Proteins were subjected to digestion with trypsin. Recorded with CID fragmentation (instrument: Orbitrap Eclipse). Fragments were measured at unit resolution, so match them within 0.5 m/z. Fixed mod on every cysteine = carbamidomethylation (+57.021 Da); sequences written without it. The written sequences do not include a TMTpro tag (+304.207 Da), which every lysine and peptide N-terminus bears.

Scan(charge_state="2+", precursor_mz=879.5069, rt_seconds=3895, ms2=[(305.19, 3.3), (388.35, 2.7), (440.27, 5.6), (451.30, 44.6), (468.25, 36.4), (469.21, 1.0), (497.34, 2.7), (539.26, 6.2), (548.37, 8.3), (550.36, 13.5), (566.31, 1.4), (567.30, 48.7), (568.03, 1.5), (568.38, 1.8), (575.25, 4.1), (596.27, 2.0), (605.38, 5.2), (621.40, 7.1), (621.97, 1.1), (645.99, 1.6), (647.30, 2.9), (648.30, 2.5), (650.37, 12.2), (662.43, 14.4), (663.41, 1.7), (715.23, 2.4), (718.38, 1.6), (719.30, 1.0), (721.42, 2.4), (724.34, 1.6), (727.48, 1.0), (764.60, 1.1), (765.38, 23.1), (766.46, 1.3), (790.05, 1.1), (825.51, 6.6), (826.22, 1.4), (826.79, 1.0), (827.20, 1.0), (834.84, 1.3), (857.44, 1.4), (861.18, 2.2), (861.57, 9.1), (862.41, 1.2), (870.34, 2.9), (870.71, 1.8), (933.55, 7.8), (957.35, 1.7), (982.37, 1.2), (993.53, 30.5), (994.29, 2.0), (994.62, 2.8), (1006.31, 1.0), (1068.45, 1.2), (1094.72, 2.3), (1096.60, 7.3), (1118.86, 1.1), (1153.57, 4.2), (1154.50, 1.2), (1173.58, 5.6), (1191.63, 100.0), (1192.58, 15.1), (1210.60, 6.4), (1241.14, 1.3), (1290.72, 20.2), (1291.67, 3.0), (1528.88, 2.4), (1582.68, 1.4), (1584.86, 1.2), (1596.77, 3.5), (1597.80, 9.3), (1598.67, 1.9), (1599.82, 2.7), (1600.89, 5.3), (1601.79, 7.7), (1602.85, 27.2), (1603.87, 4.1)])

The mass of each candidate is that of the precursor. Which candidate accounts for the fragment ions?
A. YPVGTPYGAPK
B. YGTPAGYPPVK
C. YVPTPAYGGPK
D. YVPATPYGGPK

(C)
Matched b and y ions by option: 9 for A, 7 for B, 20 for C and 16 for D.

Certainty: 0.99
Assigned peaks: a1+ (440.27), y1+ (451.30), b1+ (468.25), b1+ iso1 (469.21), y7++ (497.34), y2+ (548.37), b2-NH3+ (550.36), b2+ (567.30), y3+ (605.38), y4+ (662.43), y4+ iso1 (663.41), b4+ (765.38), b4+ iso1 (766.46), y5+ (825.51), b6+ (933.55), y7+ (993.53), y8+ (1094.72), b7+ (1096.60), b8+ (1153.57), b8+ iso1 (1154.50), y9-H2O+ (1173.58), y9+ (1191.63), b9+ (1210.60), y10+ (1290.72), y10+ iso1 (1291.67)